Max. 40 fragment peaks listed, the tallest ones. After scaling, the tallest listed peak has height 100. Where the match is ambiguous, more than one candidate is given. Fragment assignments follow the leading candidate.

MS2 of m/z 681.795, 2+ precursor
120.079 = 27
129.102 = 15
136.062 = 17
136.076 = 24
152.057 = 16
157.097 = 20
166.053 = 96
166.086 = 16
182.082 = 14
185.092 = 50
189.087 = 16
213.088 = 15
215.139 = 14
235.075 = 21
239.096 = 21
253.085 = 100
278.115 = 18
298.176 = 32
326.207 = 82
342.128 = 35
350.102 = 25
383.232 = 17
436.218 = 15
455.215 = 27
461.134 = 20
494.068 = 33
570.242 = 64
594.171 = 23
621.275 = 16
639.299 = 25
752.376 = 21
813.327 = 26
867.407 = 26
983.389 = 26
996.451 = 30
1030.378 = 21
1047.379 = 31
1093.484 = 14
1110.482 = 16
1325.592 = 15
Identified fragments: 166.053 = y1 +M(+15.99); 253.085 = y2 +S; 185.092 = b2 +SP; 298.176 = b3 +L; 639.299 = b6 +PDE; 752.376 = b7 +I; 867.407 = b8 +D; 996.451 = b9 +E; 1110.482 = b10 +N; 189.087 = y2-CH4SO; 235.075 = y2-H2O; 350.102 = y3-NH3; 594.171 = y5-NH3; 157.097 = a2; 213.088 = internal-PD; 342.128 = internal-PDE; 455.215 = internal-LPDE; 570.242 = internal-PDEID
Peptide call: SPLPDEIDENSM(+15.99)
Estimated probability: 99%
Modifications: oxidation on M12
Molecular formula: C55H87N13O25S
Theoretical neutral mass: 1361.5657 Da
Share of listed intensity explained: 56%
Bond coverage: 8 of 11
Protein: Chloride intracellular channel protein 4 (CLIC4, Q9Y696)

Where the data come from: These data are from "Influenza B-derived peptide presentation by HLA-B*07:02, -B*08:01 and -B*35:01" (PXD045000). Organism: Homo sapiens. Sample details: strain: C1R.B*35:01; material: B-lymphoblastoid cells; genotype: transfected with HLA-B*35:01; treatment: uninfected; extract: HLA class I peptides immunopurified with W6/32 antibody; fraction: pool 6. Protease treatment was omitted before the peptides were measured. Instrument used: Q Exactive.